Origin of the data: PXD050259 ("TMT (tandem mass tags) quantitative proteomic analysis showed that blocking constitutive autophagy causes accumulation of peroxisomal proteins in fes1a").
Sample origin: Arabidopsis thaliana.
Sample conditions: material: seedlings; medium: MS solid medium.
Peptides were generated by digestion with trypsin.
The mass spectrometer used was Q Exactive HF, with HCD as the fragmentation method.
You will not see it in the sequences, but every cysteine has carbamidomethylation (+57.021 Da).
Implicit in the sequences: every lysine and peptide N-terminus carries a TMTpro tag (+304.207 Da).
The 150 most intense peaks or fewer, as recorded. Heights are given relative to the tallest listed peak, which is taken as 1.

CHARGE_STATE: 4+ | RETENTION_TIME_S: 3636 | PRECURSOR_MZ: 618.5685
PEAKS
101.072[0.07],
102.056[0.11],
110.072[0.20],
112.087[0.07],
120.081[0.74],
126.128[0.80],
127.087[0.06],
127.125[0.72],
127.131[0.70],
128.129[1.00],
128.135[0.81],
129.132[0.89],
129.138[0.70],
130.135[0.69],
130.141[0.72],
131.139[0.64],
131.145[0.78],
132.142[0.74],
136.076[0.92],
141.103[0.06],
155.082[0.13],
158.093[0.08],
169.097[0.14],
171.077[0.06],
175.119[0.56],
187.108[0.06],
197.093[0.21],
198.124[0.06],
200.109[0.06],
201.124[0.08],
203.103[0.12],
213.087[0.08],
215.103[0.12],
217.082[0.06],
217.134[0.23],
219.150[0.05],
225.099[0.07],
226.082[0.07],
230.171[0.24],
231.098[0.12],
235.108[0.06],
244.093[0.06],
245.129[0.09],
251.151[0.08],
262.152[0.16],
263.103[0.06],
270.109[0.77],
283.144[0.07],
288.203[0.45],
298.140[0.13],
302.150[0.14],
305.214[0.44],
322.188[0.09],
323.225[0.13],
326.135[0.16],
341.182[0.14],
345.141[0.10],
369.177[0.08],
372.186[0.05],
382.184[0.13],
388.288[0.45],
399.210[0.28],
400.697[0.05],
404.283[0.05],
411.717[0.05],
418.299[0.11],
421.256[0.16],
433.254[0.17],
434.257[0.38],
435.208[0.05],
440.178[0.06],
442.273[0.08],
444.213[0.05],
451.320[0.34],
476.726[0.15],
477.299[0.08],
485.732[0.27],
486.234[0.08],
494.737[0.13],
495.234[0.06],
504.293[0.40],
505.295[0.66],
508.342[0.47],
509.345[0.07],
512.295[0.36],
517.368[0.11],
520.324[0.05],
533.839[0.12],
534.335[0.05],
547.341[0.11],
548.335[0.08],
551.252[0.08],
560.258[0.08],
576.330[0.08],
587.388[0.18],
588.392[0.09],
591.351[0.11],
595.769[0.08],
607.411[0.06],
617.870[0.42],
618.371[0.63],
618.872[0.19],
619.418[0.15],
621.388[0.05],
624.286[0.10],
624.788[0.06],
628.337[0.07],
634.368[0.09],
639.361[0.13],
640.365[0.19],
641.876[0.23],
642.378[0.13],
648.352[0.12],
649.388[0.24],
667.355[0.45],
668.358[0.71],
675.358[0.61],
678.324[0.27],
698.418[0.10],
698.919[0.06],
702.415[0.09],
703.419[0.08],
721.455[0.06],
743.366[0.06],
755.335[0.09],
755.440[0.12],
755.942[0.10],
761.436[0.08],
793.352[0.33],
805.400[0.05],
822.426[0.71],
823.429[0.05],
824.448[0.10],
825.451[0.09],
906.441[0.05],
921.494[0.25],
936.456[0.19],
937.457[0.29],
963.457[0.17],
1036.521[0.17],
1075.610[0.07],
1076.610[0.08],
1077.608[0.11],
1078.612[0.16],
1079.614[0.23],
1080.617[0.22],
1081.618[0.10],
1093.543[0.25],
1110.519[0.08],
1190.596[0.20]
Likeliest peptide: HGEN[Deamidated]GSTMAGFDIQNVGK
Probability: 95%
Mods: deamidation on N4
Calculated mass: 2470.2408 Da
Mass error: +1.7 ppm
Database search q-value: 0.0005
Neutral mass: 2470.245 Da
Stretches of unproven order: G2-E3, A9-G10, F11-D12, I13-Q14
Fragment matches:
ion	m/z
Q immonium	101.072
E immonium	102.056
H immonium	110.072
F immonium	120.081
reporter	126.128
reporter	127.125
reporter	127.131
reporter	128.129
reporter	128.135
reporter	129.132
reporter	129.138
reporter	130.135
reporter	130.141
reporter	131.139
reporter	131.145
reporter	132.142
intact tag	305.214
b4^2	372.186
b5^2	400.697
b6-18^2	435.208
b1	442.273
b6^2	444.213
y1	451.320
b7-18^2	485.732
b7-18^2 iso1	486.234
b7^2	494.737
y2	508.342
y2 iso1	509.345
b8-18^2	551.252
b8^2	560.258
y3	607.411
b10^2	624.286
b10^2 iso1	624.788
b3	628.337
y4	721.455
b4	743.366
b12^2	755.335